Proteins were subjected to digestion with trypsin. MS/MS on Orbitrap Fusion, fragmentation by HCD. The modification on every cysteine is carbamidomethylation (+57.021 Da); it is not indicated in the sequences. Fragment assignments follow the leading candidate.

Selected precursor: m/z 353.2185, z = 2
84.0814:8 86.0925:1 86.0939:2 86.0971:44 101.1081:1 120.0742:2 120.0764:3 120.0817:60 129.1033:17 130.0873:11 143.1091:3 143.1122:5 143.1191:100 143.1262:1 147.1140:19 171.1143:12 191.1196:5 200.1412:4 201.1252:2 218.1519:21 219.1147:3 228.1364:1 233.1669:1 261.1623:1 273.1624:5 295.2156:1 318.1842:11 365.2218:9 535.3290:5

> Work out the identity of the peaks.
imm. K-NH3 at 84.0814 | imm. L/I at 86.0971 | imm. K at 101.1081 | imm. F at 120.0817 | y1-H2O at 129.1033 | y1-NH3 at 130.0873 | a2 at 143.1191 | y1 at 147.1140 | b2 at 171.1143 | FA-CO internal at 191.1196 | a3 at 200.1412 | y2-NH3 at 201.1252 | y2 at 218.1519 | FA internal at 219.1147 | b3 at 228.1364 | LF-CO internal at 233.1669 | LF internal at 261.1623 | GLF internal at 318.1842 | y3 at 365.2218 | y5 at 535.3290

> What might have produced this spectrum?
1. GIGLFAK: very high

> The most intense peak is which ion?
At m/z 143.1191: a2, corresponding to the first 2 residues (GI), charge 1+, minus CO.

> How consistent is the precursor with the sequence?
The deviation from the calculated m/z of 353.2183 is +0.5 ppm.

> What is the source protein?
Outer membrane autotransporter barrel domain protein (HMPREF0397_1639, D5REK4), residues 787 to 793.

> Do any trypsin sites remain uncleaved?
The peptide contains none.